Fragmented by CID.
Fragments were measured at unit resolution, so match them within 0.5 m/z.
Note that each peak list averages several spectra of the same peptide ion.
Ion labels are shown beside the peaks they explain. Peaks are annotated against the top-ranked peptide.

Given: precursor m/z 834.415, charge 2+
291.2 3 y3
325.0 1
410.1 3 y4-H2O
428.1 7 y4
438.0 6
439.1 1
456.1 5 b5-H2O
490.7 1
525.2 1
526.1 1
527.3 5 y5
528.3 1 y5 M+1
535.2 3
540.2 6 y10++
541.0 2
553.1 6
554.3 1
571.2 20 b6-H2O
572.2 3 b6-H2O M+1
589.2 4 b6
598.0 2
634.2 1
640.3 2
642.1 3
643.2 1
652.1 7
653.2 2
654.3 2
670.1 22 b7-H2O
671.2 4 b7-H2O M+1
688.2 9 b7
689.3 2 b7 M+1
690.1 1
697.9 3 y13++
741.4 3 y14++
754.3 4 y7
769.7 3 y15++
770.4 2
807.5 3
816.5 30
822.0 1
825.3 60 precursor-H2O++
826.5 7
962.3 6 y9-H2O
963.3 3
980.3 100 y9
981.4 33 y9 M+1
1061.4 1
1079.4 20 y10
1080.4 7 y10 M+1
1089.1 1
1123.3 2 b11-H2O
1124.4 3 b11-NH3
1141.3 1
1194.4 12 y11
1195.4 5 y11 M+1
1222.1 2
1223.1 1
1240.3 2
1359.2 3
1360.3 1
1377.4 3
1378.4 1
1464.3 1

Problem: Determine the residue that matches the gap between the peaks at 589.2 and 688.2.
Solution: Here the gap is 99.0, a match for valine (V) with its residue mass of 99.1.

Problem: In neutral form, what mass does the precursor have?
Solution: M = (m/z − 1.00728) × 2 = 1666.815 Da.

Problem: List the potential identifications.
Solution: EGSSLDVPENIVHSGK [0.99]